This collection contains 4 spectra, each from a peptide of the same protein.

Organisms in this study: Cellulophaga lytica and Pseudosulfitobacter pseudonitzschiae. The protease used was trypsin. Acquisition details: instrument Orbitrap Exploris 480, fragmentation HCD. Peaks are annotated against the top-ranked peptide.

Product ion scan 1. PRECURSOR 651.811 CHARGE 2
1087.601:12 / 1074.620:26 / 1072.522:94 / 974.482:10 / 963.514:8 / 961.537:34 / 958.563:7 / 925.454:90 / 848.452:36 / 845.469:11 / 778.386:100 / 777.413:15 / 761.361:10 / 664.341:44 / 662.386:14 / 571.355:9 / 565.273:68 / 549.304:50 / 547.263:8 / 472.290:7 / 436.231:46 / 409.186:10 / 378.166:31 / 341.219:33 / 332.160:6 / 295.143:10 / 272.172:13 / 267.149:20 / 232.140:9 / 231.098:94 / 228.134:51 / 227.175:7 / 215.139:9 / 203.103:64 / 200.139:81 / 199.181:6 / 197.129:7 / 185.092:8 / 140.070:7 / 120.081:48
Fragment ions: 232.140 (y2 +GR), 436.231 (y4 +GF), 565.273 (y5 +E), 664.341 (y6 +V), 778.386 (y7 +N), 925.454 (y8 +F), 1072.522 (y9 +F), 231.098 (b2 +TE), 378.166 (b3 +F), 547.263 (y5-H2O), 761.361 (y7-NH3), 203.103 (a2), 267.149 (internal FF-CO), 295.143 (internal FF), 409.186 (internal FFN), 120.081 (imm. F)
Likeliest peptide: TEFFNVEGFGR
How sure: 99%
Likely co-fragmented peptide: NILLADIPAYAK, 2+, precursor 651.38. Ions: 228.134 (b2), 341.219 (b3), 549.304 (y5), 662.386 (y6), 777.413 (y7), 848.452 (y8), 961.537 (y9), 1074.620 (y10)

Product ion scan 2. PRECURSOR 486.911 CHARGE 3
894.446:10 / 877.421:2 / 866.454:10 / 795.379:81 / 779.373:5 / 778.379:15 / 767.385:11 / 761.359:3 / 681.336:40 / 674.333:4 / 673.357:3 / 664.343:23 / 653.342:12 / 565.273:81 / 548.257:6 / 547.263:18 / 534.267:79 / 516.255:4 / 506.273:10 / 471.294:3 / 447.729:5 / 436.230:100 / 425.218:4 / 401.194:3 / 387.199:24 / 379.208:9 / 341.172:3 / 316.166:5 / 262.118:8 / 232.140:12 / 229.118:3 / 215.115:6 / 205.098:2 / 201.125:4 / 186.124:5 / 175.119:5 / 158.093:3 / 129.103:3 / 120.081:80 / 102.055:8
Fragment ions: 175.119 (y1 +R), 232.140 (y2 +G), 379.208 (y3 +F), 436.230 (y4 +G), 565.273 (y5 +E), 664.343 (y6 +V), 778.379 (y7 +N), 401.194 (y10^3 +EFF), 387.199 (b3 +RTE), 534.267 (b4 +F), 681.336 (b5 +F), 341.172 (b5^2), 795.379 (b6 +N), 894.446 (b7 +V), 447.729 (b7^2), 158.093 (y1-NH3), 215.115 (y2-NH3), 547.263 (y5-H2O), 761.359 (y7-NH3), 516.255 (b4-H2O), 877.421 (b7-NH3), 506.273 (a4), 653.342 (a5), 767.385 (a6), 866.454 (a7), 201.125 (internal VE-CO), 205.098 (internal GF), 229.118 (internal VE), 262.118 (internal FN), 102.055 (imm. E), 120.081 (imm. F)
Likeliest peptide: RTEFFNVEGFGR
How sure: 99%

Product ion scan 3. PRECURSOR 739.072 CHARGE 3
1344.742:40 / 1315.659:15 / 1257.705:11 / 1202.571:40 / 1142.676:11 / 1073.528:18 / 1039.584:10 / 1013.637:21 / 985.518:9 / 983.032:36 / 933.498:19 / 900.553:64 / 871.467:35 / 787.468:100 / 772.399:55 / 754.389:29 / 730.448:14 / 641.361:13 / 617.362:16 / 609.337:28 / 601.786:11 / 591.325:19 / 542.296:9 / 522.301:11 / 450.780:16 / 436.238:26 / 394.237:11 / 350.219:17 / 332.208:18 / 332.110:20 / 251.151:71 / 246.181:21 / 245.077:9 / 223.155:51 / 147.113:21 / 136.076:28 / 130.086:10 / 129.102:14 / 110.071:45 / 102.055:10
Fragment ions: 147.113 (y1 +K), 246.181 (y2 +V), 617.362 (y5 +NKE), 730.448 (y6 +L), 787.468 (y7 +G), 394.237 (y7^2), 900.553 (y8 +L), 450.780 (y8^2), 1013.637 (y9 +L), 1142.676 (y10 +E), 1257.705 (y11 +D), 1344.742 (y12 +S), 933.498 (y17^2), 983.032 (y18^2 +V), 251.151 (b2 +HL), 350.219 (b3 +V), 522.301 (b5 +TA), 609.337 (b6 +S), 772.399 (b7 +Y), 871.467 (b8 +V), 436.238 (b8^2), 1073.528 (b10 +SD), 1202.571 (b11 +E), 601.786 (b11^2), 1315.659 (b12 +L), 985.518 (b18^2), 129.102 (y1-H2O), 130.086 (y1-NH3), 332.208 (b3-H2O), 591.325 (b6-H2O), 754.389 (b7-H2O), 223.155 (a2), 245.077 (internal DE), 332.110 (internal SDE), 102.055 (imm. E), 110.071 (imm. H), 136.076 (imm. Y)
Likeliest peptide: HLVTASYVSDELLGLNKEVK
How sure: 99%

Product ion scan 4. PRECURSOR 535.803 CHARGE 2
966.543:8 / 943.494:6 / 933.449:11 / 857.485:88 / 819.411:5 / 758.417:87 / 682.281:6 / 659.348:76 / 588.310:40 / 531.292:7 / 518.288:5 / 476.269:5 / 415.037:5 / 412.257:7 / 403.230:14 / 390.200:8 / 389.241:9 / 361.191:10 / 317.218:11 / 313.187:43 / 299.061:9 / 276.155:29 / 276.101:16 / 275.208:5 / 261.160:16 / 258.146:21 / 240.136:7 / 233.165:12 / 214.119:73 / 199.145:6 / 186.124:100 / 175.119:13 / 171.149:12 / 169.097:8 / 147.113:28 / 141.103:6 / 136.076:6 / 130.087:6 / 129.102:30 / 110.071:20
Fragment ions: 147.113 (y1 +K), 403.230 (y5), 531.292 (y6 +Q), 588.310 (y7 +G), 659.348 (y8 +A), 758.417 (y9 +V), 857.485 (y10 +V), 214.119 (b2 +NV), 313.187 (b3 +V), 412.257 (b4 +V), 129.102 (y1-H2O), 130.087 (y1-NH3), 186.124 (a2), 171.149 (internal VV-CO), 199.145 (internal VV)
Likeliest peptide: NVVVAGQGGAAK
How sure: 99%

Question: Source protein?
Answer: Saccharopine dehydrogenase (NADP(+), L-lysine-forming) (Celly_0913, F0RDJ7, Cellulophaga lytica).

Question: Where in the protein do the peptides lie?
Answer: HLVTASYVSDELLGLNKEVK (97-116), NVVVAGQGGAAK (181-192), RTEFFNVEGFGR (210-221), TEFFNVEGFGR (211-221).

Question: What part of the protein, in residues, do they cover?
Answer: 44 of 457 amino acid residues (10%).